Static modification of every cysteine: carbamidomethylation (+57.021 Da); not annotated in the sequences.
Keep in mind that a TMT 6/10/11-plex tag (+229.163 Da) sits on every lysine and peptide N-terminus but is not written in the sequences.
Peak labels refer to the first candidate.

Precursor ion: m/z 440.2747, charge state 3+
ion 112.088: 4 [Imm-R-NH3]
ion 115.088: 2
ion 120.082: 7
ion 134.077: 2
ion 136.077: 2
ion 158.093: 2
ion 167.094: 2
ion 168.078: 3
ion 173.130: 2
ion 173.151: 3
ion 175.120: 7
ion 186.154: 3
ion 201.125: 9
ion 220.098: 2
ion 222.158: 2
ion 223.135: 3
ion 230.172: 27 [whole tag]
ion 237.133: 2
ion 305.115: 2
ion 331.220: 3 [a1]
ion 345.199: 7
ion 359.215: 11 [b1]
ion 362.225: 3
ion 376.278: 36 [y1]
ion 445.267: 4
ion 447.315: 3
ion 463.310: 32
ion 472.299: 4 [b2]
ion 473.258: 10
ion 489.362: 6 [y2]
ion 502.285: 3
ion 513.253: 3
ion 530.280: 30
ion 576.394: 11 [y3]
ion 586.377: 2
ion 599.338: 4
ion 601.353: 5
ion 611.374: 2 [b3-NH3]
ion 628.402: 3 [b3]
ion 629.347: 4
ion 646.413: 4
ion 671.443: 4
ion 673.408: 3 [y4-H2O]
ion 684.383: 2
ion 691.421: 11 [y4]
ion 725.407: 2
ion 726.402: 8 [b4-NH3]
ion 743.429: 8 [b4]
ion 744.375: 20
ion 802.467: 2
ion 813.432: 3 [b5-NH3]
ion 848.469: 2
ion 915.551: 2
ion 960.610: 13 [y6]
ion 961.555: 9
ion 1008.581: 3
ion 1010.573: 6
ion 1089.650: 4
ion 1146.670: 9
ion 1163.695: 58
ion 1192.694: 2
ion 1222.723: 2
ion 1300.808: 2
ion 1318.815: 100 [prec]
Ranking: {"EIRDSLK": 0.50, "ELRDSIK": 0.50}

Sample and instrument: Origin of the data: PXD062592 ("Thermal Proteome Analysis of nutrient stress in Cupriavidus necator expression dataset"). The origin of the sample is Cupriavidus necator H16. Sample conditions: strain: H16; material: cells. The proteins underwent trypsin digestion. Source instrument: Q Exactive. Where isotope peaks gave a fragment's charge, it was converted to its singly charged m/z.